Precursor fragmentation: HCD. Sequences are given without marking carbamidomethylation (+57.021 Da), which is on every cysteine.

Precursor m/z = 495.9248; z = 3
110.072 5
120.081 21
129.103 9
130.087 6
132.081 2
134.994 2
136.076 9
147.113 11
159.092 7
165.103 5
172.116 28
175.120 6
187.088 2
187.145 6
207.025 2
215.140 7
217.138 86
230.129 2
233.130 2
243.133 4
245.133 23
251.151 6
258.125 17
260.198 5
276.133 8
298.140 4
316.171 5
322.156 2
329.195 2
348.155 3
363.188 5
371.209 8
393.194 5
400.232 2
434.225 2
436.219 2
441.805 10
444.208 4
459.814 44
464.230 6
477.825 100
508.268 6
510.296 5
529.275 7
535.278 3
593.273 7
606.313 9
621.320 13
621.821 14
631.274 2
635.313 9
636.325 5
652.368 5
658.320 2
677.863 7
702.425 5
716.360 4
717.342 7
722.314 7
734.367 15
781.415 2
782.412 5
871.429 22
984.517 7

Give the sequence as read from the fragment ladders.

In neutral form, the 3+ precursor at m/z 495.9248 has a mass of 1484.753 Da.

From the C-terminus, the y series, with water plus one proton (19.018) as its origin:
y1 147.113: +128.095 = K
y3 363.188: +216.075 = a mass that would fit D + T, or E + S
y4 434.225: +71.037 = A
y5 535.278: +101.053 = T
y6 606.313: +71.035 = A
y7 734.367: +128.054 = Q
y8 871.429: +137.062 = H
y9 984.517: +113.088 = L/I
Subtract the last y ion from the whole peptide (MH+): 501.24 = an unresolved gap

b-ion ladder, read starting at the N-terminus, from a single proton (1.007):
b2 245.133: +244.126 = a mass that would fit F + P, or L/I + M
b3 316.171: +71.038 = A

The complement of y 984.517 lies 186.08 from b 316.171: W

From these steps alone: [gap 244.126]AWLHQATA[gap 216.075]K. Any L could be I.

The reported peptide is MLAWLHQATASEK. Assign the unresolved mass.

ML weighs 244.125, for the gap of 244.126.
SE weighs 216.075, for the gap of 216.075.
Whole peptide: calculated 1484.745 Da, measured 1484.753.

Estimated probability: 99%
Ion assignments:
y1: 147.113
y3: 363.188
y4: 434.225
y5: 535.278
y6: 606.313
y7: 734.367
y8: 871.429
y8++: 436.219
y9: 984.517
y11++: 621.320
y12++: 677.863
b2: 245.133
b3: 316.171
y1-H2O: 129.103
y1-NH3: 130.087
y7-H2O: 716.360
y7-NH3: 717.342
a2: 217.138
int(LAW): 371.209
int(AWLH): 508.268
Imm-H: 110.072
Imm-W: 159.092
y11++ 13C: 621.821